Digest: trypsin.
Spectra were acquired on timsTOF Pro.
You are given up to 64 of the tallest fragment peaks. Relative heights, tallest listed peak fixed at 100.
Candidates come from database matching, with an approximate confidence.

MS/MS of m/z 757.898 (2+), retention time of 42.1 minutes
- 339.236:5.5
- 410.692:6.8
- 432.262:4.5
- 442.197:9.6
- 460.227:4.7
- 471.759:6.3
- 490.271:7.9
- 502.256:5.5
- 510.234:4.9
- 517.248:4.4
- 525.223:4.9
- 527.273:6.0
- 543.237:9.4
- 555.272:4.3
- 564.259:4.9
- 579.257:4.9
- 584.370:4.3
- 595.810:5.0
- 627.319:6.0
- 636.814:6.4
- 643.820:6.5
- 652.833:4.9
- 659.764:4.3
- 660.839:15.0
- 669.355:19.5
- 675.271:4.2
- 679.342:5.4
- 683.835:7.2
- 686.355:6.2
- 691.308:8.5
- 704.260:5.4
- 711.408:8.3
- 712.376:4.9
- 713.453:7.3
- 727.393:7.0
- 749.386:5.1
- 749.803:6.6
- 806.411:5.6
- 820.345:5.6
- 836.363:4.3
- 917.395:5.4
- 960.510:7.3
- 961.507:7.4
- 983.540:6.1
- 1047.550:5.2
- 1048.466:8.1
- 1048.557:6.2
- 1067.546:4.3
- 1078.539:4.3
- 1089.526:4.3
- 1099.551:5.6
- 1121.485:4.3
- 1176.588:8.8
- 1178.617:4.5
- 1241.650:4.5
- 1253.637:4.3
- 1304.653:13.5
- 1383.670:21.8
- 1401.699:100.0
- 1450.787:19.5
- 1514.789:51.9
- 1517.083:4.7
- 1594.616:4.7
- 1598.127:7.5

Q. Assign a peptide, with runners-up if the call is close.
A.
1. LPQESTM(+15.99)QVQLPK | 99%

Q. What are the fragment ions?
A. y5 at 584.37, y8 at 960.51, y9 at 1047.55, y10 at 1176.59, y11 at 1304.65, y11(2+) at 652.83, y12 at 1401.70, b5 at 555.27, y3-18 at 339.24, y8-18(2+) at 471.76, y11-18(2+) at 643.82, y12-18 at 1383.67, b11-18 at 1253.64, parent-17(2+) at 749.39, parent at 1514.79, internal PQEST at 543.24, y8 M+1 at 961.51, y9 M+1 at 1048.56

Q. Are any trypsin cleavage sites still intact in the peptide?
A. Zero missed sites.

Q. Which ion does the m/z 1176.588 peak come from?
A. The peak at m/z 1176.588 belongs to y10, i.e. the last 10 residues (ESTMQVQLPK), charge 1+.

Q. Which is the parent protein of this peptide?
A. Serine (or cysteine) peptidase inhibitor, clade F, member 2 (serpinf2, A0A8C7SKK9, Oncorhynchus mykiss), residues 311 to 323; number of other genes with the same peptide: 3.